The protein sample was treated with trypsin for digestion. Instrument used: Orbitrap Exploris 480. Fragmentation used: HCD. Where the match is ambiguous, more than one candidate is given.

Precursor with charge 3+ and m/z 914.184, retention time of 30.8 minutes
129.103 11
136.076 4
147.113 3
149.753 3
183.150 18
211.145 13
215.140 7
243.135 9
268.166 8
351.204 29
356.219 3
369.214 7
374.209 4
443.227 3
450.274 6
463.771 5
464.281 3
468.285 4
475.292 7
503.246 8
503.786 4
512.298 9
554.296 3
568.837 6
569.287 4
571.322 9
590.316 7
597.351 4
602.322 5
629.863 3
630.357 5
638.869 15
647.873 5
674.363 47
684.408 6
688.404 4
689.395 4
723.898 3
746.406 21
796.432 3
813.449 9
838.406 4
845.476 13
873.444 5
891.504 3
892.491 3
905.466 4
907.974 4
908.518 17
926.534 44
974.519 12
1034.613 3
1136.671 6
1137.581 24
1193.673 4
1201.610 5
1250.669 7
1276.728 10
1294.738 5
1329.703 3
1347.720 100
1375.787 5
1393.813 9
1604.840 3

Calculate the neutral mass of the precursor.
2739.530 Da [(m/z − 1.00728) × 3].

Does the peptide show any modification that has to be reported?
No, nothing to report.

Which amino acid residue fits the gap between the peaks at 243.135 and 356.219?
Measured gap 113.084 versus residue mass 113.084: a match to leucine or isoleucine (L/I).

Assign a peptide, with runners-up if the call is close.
1) EIIKNTNLPIGTVPIYEVGVDAKEK: secure, 99%

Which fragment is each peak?
129.103 y1-18; 136.076 Y immonium; 147.113 y1; 183.150 internal LP-28; 211.145 internal LP; 215.140 a2; 243.135 b2; 268.166 internal PIG; 356.219 b3; 369.214 internal PIGT; 374.209 internal PIY; 443.227 internal NTNL; 463.771 b8^2; 468.285 internal PIGTV; 475.292 y4; 503.786 b9-17^2; 512.298 b9^2; 568.837 b10^2; 590.316 y5; 597.351 b11^2; 602.322 internal PIYEV; 638.869 b12-18^2; 647.873 b12^2; 674.363 y12^2; 688.404 b13-18^2; 723.898 y13^2; 746.406 y7; 813.449 b7; 845.476 y8; 926.534 b8; 974.519 y9; 1136.671 b10; 1137.581 y10; 1250.669 y11; 1276.728 b12-18; 1294.738 b12; 1329.703 y12-18; 1347.720 y12; 1375.787 b13-18; 1393.813 b13

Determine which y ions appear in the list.
y1, y4, y5, y7, y8, y9, y10, y11, y12 and y13.

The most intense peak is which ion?
m/z 1347.720 is assigned as y12, that is, the last 12 residues (PIYEVGVDAKEK), charge 1+.